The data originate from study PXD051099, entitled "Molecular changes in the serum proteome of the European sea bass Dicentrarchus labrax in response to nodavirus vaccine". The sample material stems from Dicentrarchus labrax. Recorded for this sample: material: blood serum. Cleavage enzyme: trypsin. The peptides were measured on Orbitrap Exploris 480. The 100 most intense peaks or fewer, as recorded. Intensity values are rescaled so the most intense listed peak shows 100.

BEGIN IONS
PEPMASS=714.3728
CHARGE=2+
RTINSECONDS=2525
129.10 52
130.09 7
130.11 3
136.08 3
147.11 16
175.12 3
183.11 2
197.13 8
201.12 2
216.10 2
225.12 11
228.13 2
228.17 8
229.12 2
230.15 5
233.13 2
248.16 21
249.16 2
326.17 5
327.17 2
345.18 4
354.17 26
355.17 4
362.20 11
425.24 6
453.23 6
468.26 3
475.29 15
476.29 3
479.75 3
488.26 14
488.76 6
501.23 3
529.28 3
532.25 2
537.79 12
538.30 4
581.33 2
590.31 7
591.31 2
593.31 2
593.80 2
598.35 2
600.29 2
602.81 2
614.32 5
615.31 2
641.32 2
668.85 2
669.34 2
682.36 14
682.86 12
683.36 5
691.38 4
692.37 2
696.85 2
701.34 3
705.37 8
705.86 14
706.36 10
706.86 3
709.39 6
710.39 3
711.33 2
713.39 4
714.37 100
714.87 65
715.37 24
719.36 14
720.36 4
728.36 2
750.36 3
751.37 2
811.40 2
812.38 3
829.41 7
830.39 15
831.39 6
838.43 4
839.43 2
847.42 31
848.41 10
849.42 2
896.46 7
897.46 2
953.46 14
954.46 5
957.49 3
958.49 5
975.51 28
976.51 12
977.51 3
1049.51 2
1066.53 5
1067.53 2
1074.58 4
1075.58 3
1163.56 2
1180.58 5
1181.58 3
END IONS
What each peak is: 147.11 y1 +K | 248.16 y2 +T | 362.20 y3 +N | 475.29 y4 +L | 590.31 y5 +D | 719.36 y6 +E | 847.42 y7 +Q | 975.51 y8 +K | 488.26 y8^2+ | 1074.58 y9 +V | 537.79 y9^2+ | 225.12 b2 +[Gln->pyro-Glu]-QL | 354.17 b3 +E | 453.23 b4 +V | 581.33 b5 +K | 709.39 b6 +Q | 838.43 b7 +E | 953.46 b8 +D | 1066.53 b9 +L | 1180.58 b10 +N | 641.32 b11^2+ +T | 129.10 y1-18 | 130.09 y1-17 | 230.15 y2-18 | 345.18 y3-17 | 829.41 y7-18 | 830.39 y7-17 | 957.49 y8-18 | 958.49 y8-17 | 479.75 y8-17^2+ | 529.28 y9-17^2+ | 593.31 y10-18^2+ | 593.80 y10-17^2+ | 691.38 b6-18 | 1049.51 b9-17 | 1163.56 b10-17 | 197.13 a2 | 326.17 a3 | 425.24 a4 | 705.37 p-18^2+ | 705.86 p-17^2+ | 714.37 p^2+ | 201.12 int EV-28 | 216.10 int NT | 228.13 int LN | 228.17 int VK | 229.12 int EV | 501.23 int KQED | 130.11 y1-18 iso1 | 249.16 y2 iso1 | 355.17 b3 iso1 | 476.29 y4 iso1 | 488.76 y8^2+ iso1 | 538.30 y9^2+ iso1 | 591.31 y5 iso1 | 706.36 p-17^2+ iso1 | 706.86 p-17^2+ iso2 | 710.39 b6 iso1 | 714.87 p^2+ iso1 | 720.36 y6 iso1 | 831.39 y7-17 iso1 | 839.43 b7 iso1 | 848.41 y7 iso1 | 849.42 y7 iso2 | 954.46 b8 iso1 | 976.51 y8 iso1 | 977.51 y8 iso2 | 1067.53 b9 iso1 | 1075.58 y9 iso1 | 1181.58 b10 iso1
Possible peptides: {"[Gln->pyro-Glu]-QLEVKQEDLNTK": 0.99}
Theoretical neutral mass: 1426.7304 Da
Source protein: B30.2/SPRY domain-containing protein (si:ch211-14a17.10, A0A8P4GA14)
Location: 790-801
Observed mass: 1426.731 Da